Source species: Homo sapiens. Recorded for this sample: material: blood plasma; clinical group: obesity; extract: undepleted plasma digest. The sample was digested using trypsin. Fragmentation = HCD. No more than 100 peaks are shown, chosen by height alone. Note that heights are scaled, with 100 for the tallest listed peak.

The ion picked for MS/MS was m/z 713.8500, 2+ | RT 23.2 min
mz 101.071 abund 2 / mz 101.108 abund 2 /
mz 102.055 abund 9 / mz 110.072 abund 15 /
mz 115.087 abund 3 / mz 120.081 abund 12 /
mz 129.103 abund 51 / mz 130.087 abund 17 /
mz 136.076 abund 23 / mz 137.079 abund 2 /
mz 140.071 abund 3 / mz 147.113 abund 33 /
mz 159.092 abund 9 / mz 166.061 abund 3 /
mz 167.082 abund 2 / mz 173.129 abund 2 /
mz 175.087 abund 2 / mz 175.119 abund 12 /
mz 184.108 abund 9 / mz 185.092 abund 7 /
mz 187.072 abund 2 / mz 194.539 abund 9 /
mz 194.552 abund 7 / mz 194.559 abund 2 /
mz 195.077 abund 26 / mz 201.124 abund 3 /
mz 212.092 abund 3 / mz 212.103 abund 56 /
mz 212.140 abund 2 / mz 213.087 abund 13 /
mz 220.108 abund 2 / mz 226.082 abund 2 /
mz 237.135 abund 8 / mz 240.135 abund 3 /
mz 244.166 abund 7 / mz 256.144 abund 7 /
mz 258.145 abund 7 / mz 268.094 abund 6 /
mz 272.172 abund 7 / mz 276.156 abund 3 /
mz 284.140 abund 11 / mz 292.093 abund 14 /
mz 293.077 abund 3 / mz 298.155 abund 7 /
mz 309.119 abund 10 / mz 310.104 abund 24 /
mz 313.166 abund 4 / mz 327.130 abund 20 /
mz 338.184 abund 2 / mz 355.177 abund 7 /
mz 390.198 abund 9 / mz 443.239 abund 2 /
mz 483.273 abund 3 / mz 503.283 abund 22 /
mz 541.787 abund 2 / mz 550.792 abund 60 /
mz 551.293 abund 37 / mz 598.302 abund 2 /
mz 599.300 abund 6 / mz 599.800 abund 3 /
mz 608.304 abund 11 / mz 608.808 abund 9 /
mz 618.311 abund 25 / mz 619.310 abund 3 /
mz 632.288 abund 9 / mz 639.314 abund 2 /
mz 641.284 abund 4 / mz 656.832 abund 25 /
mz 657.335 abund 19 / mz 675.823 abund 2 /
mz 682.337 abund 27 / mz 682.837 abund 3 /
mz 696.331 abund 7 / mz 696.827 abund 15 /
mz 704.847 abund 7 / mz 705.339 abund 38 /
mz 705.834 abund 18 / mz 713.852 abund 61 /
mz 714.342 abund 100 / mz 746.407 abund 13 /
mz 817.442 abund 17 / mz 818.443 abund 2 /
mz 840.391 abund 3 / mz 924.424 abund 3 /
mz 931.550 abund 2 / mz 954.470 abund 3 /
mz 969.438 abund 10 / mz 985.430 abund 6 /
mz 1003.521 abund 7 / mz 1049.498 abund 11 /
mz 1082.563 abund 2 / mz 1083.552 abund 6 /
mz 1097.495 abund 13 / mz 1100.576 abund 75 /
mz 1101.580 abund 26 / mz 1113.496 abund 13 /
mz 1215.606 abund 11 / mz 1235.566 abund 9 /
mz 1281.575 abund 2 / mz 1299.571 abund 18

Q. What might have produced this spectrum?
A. NPDPWAKN[Deamidated]LNEK (prob. 0.90)

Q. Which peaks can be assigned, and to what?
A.
- 147.113: y_1
- 276.156: y_2
- 390.198: y_3
- 503.283: y_4
- 618.311: y_5
- 746.407: y_6
- 817.442: y_7
- 1003.521: y_8
- 1100.576: y_9
- 550.792: y_9++
- 1215.606: y_10
- 608.304: y_10++
- 656.832: y_11++
- 212.103: b_2
- 327.130: b_3
- 924.424: b_8
- 129.103: y_1-H2O
- 130.087: y_1-NH3
- 258.145: y_2-H2O
- 1082.563: y_9-H2O
- 1083.552: y_9-NH3
- 541.787: y_9-H2O++
- 599.300: y_10-H2O++
- 195.077: b_2-NH3
- 309.119: b_3-H2O
- 310.104: b_3-NH3
- 632.288: b_11-NH3++
- 184.108: a_2
- 704.847: p-H2O++
- 705.339: p-NH3++
- 713.852: p++
- 185.092: internal PD-CO
- 213.087: internal PD
- 256.144: internal PW-CO
- 284.140: internal PW
- 355.177: internal PWA
- 483.273: internal PWAK
- 598.302: internal PWAKN[Deamidated]
- 101.108: imm(K)
- 102.055: imm(E)
- 159.092: imm(W)
- 551.293: y_9++ M+1
- 599.800: y_10-H2O++ M+1
- 608.808: y_10++ M+1
- 619.310: y_5 M+1
- 657.335: y_11++ M+1
- 818.443: y_7 M+1
- 1101.580: y_9 M+1

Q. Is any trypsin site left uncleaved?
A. The missed-cleavage count is 1, with no cut after K7.

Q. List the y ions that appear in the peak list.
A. y1, y2, y3, y4, y5, y6, y7, y8, y9, y10 and y11.

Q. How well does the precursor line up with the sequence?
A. m/z (calc) = 713.8517; error = -2.4 ppm.